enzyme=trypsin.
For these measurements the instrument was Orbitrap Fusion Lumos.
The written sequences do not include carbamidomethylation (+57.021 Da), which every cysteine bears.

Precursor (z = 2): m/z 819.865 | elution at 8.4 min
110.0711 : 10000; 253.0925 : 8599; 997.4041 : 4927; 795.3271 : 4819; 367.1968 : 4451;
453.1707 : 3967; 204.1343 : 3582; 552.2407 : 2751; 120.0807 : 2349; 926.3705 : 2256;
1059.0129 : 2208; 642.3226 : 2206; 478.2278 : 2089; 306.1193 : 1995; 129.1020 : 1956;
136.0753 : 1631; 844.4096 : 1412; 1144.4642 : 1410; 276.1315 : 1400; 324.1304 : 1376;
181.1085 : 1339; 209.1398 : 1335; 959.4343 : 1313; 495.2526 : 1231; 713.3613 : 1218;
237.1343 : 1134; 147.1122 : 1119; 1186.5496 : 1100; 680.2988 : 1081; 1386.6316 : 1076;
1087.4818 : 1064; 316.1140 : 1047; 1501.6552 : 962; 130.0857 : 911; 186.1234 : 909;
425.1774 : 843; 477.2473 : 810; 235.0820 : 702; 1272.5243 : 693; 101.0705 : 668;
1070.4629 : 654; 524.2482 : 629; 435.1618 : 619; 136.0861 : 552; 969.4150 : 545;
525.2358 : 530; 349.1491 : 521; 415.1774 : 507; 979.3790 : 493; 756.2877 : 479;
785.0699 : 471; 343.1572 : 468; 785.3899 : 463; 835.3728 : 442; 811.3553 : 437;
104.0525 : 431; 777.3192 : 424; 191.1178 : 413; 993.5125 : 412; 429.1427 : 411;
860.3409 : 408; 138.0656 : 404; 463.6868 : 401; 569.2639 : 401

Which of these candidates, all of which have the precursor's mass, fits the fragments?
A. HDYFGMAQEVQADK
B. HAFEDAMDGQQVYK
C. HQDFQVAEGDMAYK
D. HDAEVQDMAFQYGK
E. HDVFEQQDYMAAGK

D fits best.

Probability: 99%
Annotation: imm(Q) = 101.0705; imm(M) = 104.0525; imm(H) = 110.0711; imm(F) = 120.0807; y1-H2O = 129.1020; y1-NH3 = 130.0857; imm(Y) = 136.0753; y1 = 147.1122; y2-H2O = 186.1234; y2 = 204.1343; b2-H2O = 235.0820; b2 = 253.0925; internal FQ = 276.1315; b3-H2O = 306.1193; internal DAE = 316.1140; b3 = 324.1304; internal QYG = 349.1491; y3 = 367.1968; a4 = 425.1774; b4-H2O = 435.1618; b4 = 453.1707; b8++ = 463.6868; y4-H2O = 477.2473; y4-NH3 = 478.2278; y4 = 495.2526; a5 = 524.2482; b5 = 552.2407; y5 = 642.3226; b6 = 680.2988; y6 = 713.3613; b7-H2O = 777.3192; b7 = 795.3271; prec-NH3++ = 811.3553; y7 = 844.4096; b8 = 926.3705; y8 = 959.4343; b9-H2O = 979.3790; b9 = 997.4041; y9-NH3 = 1070.4629; y9 = 1087.4818; b10 = 1144.4642; y10 = 1186.5496; b11 = 1272.5243; y12 = 1386.6316; y13 = 1501.6552